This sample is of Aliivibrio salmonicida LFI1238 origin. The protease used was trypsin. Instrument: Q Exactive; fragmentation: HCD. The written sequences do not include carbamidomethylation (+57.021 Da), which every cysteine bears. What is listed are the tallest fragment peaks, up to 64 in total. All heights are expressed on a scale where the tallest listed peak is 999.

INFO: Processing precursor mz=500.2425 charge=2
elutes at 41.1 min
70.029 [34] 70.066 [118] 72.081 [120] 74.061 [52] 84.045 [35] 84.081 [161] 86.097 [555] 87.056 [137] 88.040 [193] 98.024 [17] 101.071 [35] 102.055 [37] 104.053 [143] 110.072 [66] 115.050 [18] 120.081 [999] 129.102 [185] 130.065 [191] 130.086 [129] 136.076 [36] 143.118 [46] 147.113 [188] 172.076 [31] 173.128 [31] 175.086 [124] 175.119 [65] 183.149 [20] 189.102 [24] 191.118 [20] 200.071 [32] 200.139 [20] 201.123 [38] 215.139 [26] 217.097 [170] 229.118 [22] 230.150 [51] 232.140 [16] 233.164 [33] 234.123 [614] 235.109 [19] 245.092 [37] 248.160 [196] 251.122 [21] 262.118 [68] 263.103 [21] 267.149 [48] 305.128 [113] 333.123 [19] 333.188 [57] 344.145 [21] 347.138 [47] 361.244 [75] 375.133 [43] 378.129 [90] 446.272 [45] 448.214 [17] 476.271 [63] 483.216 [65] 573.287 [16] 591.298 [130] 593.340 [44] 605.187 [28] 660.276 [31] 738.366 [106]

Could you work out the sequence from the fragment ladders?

In neutral form, the 2+ precursor at m/z 500.2425 has a mass of 998.470 Da.

We read the y series from the C-terminus, starting from water plus a proton (19.018):
y1 147.113: +128.095 = K
y2 248.160: +101.047 = T
y3 361.244: +113.084 = L/I
y4 476.271: +115.027 = D
y5 591.298: +115.027 = D
y6 738.366: +147.068 = F
Spacing between the final y ion and MH+: 261.11 = a gap that may be F + N (this step gives no order)

Together the steps give {261.11}FDDLTK, with each open stretch written as its mass. L = Leu or Ile.

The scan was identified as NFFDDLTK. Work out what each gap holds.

261.11 Da is NF, whose residues add up to 261.111.
Peptide mass: 998.471 Da (calculated).

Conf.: 0.99
Peak identities: 147.113 y1 | 248.160 y2 | 361.244 y3 | 476.271 y4 | 591.298 y5 | 738.366 y6 | 262.118 b2 | 129.102 y1-H2O | 130.086 y1-NH3 | 230.150 y2-H2O | 573.287 y5-H2O | 245.092 b2-NH3 | 87.056 a1 | 234.123 a2 | 201.123 int. DL-CO | 215.139 int. LT | 229.118 int. DL | 235.109 int. FD-CO | 263.103 int. FD | 344.145 int. DDL | 378.129 int. FDD | 74.061 imm(T) | 84.081 imm(K-NH3) | 86.097 imm(L/I) | 88.040 imm(D) | 120.081 imm(F)